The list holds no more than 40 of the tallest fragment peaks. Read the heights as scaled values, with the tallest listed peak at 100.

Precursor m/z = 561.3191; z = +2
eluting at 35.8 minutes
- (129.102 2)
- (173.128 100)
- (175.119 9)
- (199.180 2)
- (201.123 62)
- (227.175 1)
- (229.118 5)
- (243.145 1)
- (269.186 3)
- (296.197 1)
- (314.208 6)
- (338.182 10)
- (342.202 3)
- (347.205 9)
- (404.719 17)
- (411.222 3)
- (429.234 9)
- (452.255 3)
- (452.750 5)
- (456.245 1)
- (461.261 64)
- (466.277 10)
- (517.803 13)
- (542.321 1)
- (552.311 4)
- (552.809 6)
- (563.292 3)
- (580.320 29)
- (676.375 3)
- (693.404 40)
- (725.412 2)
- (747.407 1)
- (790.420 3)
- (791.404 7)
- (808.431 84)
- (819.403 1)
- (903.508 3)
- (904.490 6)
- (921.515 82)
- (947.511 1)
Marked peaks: 173.128 (a2), 175.119 (y1), 199.180 (internal LL-CO), 201.123 (b2), 227.175 (internal LL), 229.118 (internal LD), 243.145 (internal NK), 296.197 (b3-H2O), 314.208 (b3), 338.182 (y2), 342.202 (internal LLD), 347.205 (y5^2), 404.719 (y6^2), 411.222 (b4-H2O), 429.234 (b4), 452.255 (y7-H2O^2), 452.750 (y7-NH3^2), 456.245 (internal LDLN), 461.261 (y7^2), 466.277 (y3), 517.803 (y8^2), 542.321 (b5), 552.311 (precursor-H2O^2), 552.809 (precursor-NH3^2), 563.292 (y4-NH3), 580.320 (y4), 676.375 (y5-NH3), 693.404 (y5), 790.420 (y6-H2O), 791.404 (y6-NH3), 808.431 (y6), 903.508 (y7-H2O), 904.490 (y7-NH3), 921.515 (y7), 947.511 (b8)
Candidate peptides:
#1 SLLDLNKYR (confidence 99%)
Elemental formula: C50H84N14O15
Precursor error: -0.4 ppm
Order not fixed by the main ion series: none

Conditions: The sample: run type: standard. Note that fragmentation was by HCD. These are synthetic peptides, not a digest.